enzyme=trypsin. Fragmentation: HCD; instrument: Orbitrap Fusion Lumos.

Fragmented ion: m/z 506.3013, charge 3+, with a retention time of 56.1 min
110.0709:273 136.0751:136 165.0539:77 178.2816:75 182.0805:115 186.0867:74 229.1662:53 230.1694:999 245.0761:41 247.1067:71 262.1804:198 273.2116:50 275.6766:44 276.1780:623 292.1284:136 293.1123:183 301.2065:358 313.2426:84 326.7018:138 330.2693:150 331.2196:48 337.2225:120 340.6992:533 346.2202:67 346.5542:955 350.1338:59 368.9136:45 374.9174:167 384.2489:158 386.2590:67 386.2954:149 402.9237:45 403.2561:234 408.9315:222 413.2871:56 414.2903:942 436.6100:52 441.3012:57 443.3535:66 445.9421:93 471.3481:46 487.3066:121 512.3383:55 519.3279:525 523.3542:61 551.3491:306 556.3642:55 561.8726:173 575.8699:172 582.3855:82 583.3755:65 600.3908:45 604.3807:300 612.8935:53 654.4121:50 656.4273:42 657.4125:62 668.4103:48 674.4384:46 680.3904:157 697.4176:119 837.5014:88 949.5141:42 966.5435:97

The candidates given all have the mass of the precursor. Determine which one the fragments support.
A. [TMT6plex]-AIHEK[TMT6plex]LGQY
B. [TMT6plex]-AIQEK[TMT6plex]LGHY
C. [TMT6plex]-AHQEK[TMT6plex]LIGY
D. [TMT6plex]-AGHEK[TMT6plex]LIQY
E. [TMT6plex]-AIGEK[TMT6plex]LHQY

A: [TMT6plex]-AIHEK[TMT6plex]LGQY. Matched fragment ions of the b and y series: 13 for A, 4 for B, 3 for C, 4 for D and 5 for E.

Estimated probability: 99%
Labelled peaks: 110.0709: immonium H, 136.0751: immonium Y, 182.0805: y1, 186.0867: GQ internal, 230.1694: tag ion, 273.2116: a1, 276.1780: b3(2+), 292.1284: y2-H2O, 293.1123: y2-NH3, 301.2065: b1, 340.6992: b4(2+), 350.1338: y3-NH3, 386.2954: a2, 414.2903: b2, 443.3535: K[TMT6plex]L-CO internal, 471.3481: K[TMT6plex]L internal, 487.3066: EK[TMT6plex] internal, 519.3279: b5(2+), 523.3542: a3, 551.3491: b3, 575.8699: b6(2+), 600.3908: EK[TMT6plex]L internal, 604.3807: b7(2+), 656.4273: K[TMT6plex]LGQ internal, 657.4125: EK[TMT6plex]LG internal, 668.4103: b8(2+), 680.3904: b4, 837.5014: y5, 949.5141: y6-NH3, 966.5435: y6